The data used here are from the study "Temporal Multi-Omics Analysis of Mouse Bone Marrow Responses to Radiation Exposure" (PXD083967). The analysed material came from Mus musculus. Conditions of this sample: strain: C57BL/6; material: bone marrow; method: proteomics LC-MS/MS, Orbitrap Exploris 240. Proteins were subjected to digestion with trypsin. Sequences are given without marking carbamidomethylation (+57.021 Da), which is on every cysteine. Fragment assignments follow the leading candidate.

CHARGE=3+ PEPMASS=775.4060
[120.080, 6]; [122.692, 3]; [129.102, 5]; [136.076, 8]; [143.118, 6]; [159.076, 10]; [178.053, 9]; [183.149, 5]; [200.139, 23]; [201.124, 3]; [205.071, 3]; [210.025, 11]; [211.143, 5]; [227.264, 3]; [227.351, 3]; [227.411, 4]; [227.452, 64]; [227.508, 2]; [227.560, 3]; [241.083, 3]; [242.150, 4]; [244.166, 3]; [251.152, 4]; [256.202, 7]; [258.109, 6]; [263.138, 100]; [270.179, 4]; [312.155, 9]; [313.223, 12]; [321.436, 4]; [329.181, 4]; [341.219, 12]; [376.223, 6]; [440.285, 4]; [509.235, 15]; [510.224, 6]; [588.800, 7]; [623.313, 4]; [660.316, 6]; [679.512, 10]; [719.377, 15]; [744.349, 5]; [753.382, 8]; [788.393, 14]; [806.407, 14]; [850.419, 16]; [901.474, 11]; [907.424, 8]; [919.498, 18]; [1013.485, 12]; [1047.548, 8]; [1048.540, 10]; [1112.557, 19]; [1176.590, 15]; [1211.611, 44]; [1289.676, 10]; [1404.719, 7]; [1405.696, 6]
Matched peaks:
y2 +PF	263.138
y3 +L	376.223
y13	1405.696
b2 +HL	251.152
b4 +EE	509.235
b6 +PL	719.377
b7 +S	806.407
b8 +L	919.498
b9 +Q	1047.548
b10 +E	1176.590
b10^2	588.800
b11 +L	1289.676
b12 +D	1404.719
b13^2 +T	753.382
b7-H2O	788.393
b8-H2O	901.474
internal-PL-CO	183.149
internal-LS	201.124
internal-PL	211.143
internal-LQ	242.150
internal-QE	258.109
internal-SLQ	329.181
Imm-F	120.080
Possible peptides:
1. HLEEPLSLQELDTSSGVLLPF, 99%
Chemical formula: C105H166N24O35
Calculated mass: 2323.1947 Da
Precursor error: +0.6 ppm
Matched intensity: 45%
Neutral mass: 2323.196 Da